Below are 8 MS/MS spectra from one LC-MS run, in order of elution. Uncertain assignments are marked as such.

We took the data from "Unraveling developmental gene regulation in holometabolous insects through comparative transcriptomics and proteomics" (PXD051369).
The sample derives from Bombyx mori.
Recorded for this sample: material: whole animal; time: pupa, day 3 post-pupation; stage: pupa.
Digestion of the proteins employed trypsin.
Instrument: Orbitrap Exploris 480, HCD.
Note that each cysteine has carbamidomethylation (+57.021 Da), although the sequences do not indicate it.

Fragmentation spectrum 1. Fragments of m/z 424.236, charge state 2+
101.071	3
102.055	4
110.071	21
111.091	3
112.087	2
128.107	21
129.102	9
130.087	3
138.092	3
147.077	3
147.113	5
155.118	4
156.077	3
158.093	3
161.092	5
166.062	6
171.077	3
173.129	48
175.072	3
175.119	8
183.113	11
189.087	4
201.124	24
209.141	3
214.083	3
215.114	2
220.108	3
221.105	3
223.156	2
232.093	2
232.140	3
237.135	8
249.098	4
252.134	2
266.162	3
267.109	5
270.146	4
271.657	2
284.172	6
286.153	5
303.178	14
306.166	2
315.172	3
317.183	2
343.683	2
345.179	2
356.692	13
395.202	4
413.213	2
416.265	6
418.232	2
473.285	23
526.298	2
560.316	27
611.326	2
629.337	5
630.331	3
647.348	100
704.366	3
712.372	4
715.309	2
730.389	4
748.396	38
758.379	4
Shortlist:
- VTSSGIAGR | confident, 99%
Peak assignments:
101.071	3 <?>
102.055	4 <?>
110.071	21 <?>
111.091	3 <?>
112.087	2 <imm. R-NH3>
128.107	21 <?>
129.102	9 <?>
130.087	3 <?>
138.092	3 <?>
147.077	3 <internal SS-CO>
147.113	5 <?>
155.118	4 <?>
156.077	3 <?>
158.093	3 <y1-NH3>
161.092	5 <internal TS-CO>
166.062	6 <?>
171.077	3 <internal TS-H2O>
173.129	48 <a2>
175.072	3 <internal SS>
175.119	8 <y1>
183.113	11 <b2-H2O>
189.087	4 <internal TS>
201.124	24 <b2>
209.141	3 <?>
214.083	3 <internal SSG-H2O>
215.114	2 <y2-NH3>
220.108	3 <?>
221.105	3 <?>
223.156	2 <?>
232.093	2 <internal SSG>
232.140	3 <y2>
237.135	8 <?>
249.098	4 <?>
252.134	2 <?>
266.162	3 <?>
267.109	5 <?>
270.146	4 <b3-H2O>
271.657	2 <y6-H2O^2>
284.172	6 <?>
286.153	5 <y3-NH3>
303.178	14 <y3>
306.166	2 <?>
315.172	3 <y7-H2O^2>
317.183	2 <?>
343.683	2 <?>
345.179	2 <internal SSGI>
356.692	13 <?>
395.202	4 <?>
413.213	2 <?>
416.265	6 <y4>
418.232	2 <?>
473.285	23 <y5>
526.298	2 <?>
560.316	27 <y6>
611.326	2 <?>
629.337	5 <y7-H2O>
630.331	3 <?>
647.348	100 <y7>
704.366	3 <?>
712.372	4 <?>
715.309	2 <?>
730.389	4 <y8-H2O>
748.396	38 <y8>
758.379	4 <?>

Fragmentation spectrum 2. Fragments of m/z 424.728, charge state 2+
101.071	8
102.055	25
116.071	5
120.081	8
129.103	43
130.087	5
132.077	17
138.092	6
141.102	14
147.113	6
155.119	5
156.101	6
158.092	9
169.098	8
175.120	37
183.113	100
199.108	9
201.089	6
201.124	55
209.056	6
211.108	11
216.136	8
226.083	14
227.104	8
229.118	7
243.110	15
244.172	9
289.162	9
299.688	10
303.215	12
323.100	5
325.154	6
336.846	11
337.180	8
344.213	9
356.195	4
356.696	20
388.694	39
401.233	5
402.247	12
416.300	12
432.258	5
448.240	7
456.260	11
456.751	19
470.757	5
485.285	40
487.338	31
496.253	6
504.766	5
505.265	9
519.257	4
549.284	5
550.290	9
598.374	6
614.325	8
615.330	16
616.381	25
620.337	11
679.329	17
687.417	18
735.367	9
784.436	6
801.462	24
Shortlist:
- LDSTVASR | doubtful, 35%
- IDTSSVAR | doubtful, 25%
- none of these | tentative, 40%
Peak assignments for the leading candidate:
101.071	8 <?>
102.055	25 <?>
116.071	5 <?>
120.081	8 <?>
129.103	43 <?>
130.087	5 <?>
132.077	17 <?>
138.092	6 <?>
141.102	14 <?>
147.113	6 <?>
155.119	5 <?>
156.101	6 <?>
158.092	9 <y1-NH3>
169.098	8 <?>
175.120	37 <y1>
183.113	100 <?>
199.108	9 <?>
201.089	6 <?>
201.124	55 <a2>
209.056	6 <?>
211.108	11 <b2-H2O>
216.136	8 <?>
226.083	14 <?>
227.104	8 <?>
229.118	7 <b2>
243.110	15 <?>
244.172	9 <?>
289.162	9 <?>
299.688	10 <?>
303.215	12 <?>
323.100	5 <?>
325.154	6 <?>
336.846	11 <?>
337.180	8 <?>
344.213	9 <?>
356.195	4 <?>
356.696	20 <?>
388.694	39 <?>
401.233	5 <?>
402.247	12 <?>
416.300	12 <?>
432.258	5 <y4>
448.240	7 <?>
456.260	11 <?>
456.751	19 <?>
470.757	5 <?>
485.285	40 <?>
487.338	31 <?>
496.253	6 <?>
504.766	5 <?>
505.265	9 <?>
519.257	4 <?>
549.284	5 <?>
550.290	9 <?>
598.374	6 <?>
614.325	8 <?>
615.330	16 <?>
616.381	25 <?>
620.337	11 <y6>
679.329	17 <?>
687.417	18 <?>
735.367	9 <y7>
784.436	6 <?>
801.462	24 <?>
Likely also present: EVNQNAEALKR, charge 3, m/z 424.56; its peaks: y2 303.215, y3 416.300, y4 487.338, y5 616.381, y6 687.417, y7 801.462

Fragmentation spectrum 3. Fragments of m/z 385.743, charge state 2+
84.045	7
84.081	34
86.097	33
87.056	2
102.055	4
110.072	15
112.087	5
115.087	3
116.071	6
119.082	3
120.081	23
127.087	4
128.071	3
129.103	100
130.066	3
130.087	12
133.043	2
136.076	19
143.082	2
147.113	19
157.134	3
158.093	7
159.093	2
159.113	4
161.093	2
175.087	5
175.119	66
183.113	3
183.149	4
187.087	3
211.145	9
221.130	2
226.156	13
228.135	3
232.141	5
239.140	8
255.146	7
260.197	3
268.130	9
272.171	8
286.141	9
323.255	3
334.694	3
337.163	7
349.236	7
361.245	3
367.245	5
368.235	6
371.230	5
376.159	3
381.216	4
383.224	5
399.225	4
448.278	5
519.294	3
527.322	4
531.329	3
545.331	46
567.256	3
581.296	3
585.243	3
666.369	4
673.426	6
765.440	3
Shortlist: no confident match

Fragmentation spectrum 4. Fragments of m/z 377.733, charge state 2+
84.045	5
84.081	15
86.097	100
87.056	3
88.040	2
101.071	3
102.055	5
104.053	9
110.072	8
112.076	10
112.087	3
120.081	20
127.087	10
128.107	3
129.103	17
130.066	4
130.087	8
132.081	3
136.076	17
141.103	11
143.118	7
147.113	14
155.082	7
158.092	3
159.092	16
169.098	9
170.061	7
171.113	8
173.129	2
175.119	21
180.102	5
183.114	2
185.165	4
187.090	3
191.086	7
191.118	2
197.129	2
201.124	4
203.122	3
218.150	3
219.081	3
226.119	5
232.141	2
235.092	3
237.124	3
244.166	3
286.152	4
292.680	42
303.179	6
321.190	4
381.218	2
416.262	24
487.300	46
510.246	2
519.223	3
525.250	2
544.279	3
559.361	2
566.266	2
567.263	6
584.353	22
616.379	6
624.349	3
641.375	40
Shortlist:
- LGPALQR | fairly confident, 95%
Peak assignments:
84.045	5 <imm. Q-NH3>
84.081	15 <?>
86.097	100 <imm. L/I>
87.056	3 <?>
88.040	2 <?>
101.071	3 <imm. Q>
102.055	5 <?>
104.053	9 <?>
110.072	8 <?>
112.076	10 <?>
112.087	3 <imm. R-NH3>
120.081	20 <?>
127.087	10 <internal GP-CO>
128.107	3 <?>
129.103	17 <?>
130.066	4 <?>
130.087	8 <?>
132.081	3 <?>
136.076	17 <?>
141.103	11 <internal PA-CO>
143.118	7 <a2>
147.113	14 <?>
155.082	7 <internal GP>
158.092	3 <y1-NH3>
159.092	16 <?>
169.098	9 <internal PA>
170.061	7 <?>
171.113	8 <b2>
173.129	2 <?>
175.119	21 <y1>
180.102	5 <?>
183.114	2 <?>
185.165	4 <?>
187.090	3 <?>
191.086	7 <?>
191.118	2 <?>
197.129	2 <?>
201.124	4 <?>
203.122	3 <?>
218.150	3 <?>
219.081	3 <?>
226.119	5 <internal GPA>
232.141	2 <?>
235.092	3 <?>
237.124	3 <?>
244.166	3 <?>
286.152	4 <y2-NH3>
292.680	42 <y5^2>
303.179	6 <y2>
321.190	4 <y6^2>
381.218	2 <?>
416.262	24 <y3>
487.300	46 <y4>
510.246	2 <?>
519.223	3 <?>
525.250	2 <?>
544.279	3 <?>
559.361	2 <?>
566.266	2 <?>
567.263	6 <?>
584.353	22 <y5>
616.379	6 <?>
624.349	3 <y6-NH3>
641.375	40 <y6>

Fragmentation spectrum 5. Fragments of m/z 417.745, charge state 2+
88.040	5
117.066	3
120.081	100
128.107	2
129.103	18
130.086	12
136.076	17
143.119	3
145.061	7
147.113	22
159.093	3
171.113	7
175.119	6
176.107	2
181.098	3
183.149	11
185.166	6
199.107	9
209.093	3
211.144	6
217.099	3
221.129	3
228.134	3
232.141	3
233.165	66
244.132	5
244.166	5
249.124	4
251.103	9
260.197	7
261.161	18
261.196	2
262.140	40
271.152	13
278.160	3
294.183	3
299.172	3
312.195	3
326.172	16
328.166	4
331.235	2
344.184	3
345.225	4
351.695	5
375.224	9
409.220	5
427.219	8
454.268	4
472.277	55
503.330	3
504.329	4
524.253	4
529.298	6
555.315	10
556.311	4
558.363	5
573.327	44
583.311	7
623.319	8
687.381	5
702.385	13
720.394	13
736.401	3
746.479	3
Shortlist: unidentified

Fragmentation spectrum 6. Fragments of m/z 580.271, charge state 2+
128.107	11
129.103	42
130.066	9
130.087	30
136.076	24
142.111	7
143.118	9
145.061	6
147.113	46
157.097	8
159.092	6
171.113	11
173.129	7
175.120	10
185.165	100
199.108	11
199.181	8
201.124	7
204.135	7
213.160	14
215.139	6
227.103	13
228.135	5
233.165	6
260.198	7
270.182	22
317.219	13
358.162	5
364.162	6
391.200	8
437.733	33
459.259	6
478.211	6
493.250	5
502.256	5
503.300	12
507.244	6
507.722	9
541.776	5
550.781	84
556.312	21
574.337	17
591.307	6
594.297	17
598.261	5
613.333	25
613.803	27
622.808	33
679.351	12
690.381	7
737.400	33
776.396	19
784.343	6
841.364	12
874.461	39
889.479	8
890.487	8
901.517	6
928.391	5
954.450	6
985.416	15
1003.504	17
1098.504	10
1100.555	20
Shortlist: unknown

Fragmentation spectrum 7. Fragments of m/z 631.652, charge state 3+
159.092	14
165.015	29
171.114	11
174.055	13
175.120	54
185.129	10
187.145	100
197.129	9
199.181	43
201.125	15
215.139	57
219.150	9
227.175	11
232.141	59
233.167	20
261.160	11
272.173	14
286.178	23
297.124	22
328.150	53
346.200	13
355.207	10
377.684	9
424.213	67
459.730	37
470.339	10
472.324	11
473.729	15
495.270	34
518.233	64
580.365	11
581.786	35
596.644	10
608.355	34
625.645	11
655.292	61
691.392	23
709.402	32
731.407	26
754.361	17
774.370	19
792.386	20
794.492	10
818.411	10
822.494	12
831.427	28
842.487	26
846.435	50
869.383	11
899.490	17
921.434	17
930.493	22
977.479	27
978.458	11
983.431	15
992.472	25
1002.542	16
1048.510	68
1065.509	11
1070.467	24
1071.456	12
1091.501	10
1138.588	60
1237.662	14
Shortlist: no peptide assigned

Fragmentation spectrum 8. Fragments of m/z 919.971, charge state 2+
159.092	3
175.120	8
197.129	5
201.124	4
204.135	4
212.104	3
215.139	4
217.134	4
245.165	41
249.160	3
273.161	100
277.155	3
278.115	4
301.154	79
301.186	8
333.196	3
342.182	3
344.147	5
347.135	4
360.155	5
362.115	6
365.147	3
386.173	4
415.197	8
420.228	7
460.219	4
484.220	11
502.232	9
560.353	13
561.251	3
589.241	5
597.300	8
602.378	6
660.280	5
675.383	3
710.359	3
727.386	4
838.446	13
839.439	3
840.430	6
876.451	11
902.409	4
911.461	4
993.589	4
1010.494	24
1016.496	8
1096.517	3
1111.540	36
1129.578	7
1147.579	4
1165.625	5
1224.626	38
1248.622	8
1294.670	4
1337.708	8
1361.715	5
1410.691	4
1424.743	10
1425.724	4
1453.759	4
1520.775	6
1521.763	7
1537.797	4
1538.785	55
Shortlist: unknown